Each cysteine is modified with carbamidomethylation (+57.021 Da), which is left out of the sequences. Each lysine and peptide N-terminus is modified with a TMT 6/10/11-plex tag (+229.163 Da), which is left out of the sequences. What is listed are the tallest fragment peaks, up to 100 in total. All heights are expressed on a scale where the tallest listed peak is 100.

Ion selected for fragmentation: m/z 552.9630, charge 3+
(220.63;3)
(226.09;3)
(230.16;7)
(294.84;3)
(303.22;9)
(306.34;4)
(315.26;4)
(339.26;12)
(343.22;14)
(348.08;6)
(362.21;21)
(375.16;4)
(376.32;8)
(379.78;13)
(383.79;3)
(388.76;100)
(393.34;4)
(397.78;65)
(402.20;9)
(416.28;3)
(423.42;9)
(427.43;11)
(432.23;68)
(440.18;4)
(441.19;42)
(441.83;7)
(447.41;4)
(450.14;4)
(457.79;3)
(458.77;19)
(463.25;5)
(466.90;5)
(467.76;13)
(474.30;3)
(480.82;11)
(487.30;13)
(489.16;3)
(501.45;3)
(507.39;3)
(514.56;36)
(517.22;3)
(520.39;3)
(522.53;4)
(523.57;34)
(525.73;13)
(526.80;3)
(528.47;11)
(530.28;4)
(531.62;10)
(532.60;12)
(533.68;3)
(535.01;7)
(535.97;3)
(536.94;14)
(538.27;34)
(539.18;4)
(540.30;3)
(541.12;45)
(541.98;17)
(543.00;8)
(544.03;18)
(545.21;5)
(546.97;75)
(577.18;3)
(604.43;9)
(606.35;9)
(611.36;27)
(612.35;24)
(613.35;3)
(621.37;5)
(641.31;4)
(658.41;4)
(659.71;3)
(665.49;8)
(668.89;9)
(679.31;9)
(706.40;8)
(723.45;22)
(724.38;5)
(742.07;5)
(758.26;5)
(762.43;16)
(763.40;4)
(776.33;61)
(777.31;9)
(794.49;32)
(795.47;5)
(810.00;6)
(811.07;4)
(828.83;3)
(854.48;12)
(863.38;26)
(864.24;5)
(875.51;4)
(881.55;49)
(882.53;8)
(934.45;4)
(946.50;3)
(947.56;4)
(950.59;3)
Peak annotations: 303.22 (y2 +QR), 450.14 (y3 +M[Oxidation]), 679.31 (y5 +QT), 776.33 (y6 +P), 388.76 (y6²⁺), 863.38 (y7 +S), 934.45 (y8 +A), 467.76 (y8²⁺), 343.22 (b1 +L), 723.45 (b4 +PPW), 794.49 (b5 +A), 881.55 (b6 +S), 441.19 (b6²⁺), 604.43 (b9²⁺ +PQT), 379.78 (y6-H2O²⁺), 458.77 (y8-H2O²⁺), 480.82 (b7-H2O²⁺), 668.89 (b10-H2O²⁺), 315.26 (a1), 432.23 (y7²⁺ or y3-H2O), 546.97 (precursor-H2O³⁺), 724.38 (b4 13C), 777.31 (y6 13C), 795.47 (b5 13C), 864.24 (y7 13C), 882.53 (b6 13C)
Top candidate: LPPWASPQTM[Oxidation]QR, 99%
PTMs: oxidation on M10
Mass error: +0.9 ppm
Matched intensity: 48%
Cleavages seen: 7 of 11
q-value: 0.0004
From protein: Lysosomal acid phosphatase (ACP2, P11117)
Neutral mass: 1655.867 Da
Order not shown by the fragments: P2-W4, Q8-T9, Q11-R12

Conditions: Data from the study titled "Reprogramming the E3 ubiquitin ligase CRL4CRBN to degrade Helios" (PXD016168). The material is from Homo sapiens. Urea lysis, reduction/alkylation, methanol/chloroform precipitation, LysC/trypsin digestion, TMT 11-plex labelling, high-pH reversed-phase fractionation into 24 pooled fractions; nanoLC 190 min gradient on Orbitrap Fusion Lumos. Sample conditions: run type: fraction series; strain: Jurkat; material: cells; health: T-cell acute lymphoblastic leukemia cell line; time: 4 hours; tmt channels: vehicle (DMSO) x3, ALV1 1 µM, ALV2 1 µM; fraction: 2. Digestion was done with trypsin. Instrument and fragmentation method: Orbitrap Fusion Lumos, CID. The fragment scans are low resolution (about ±0.5 m/z).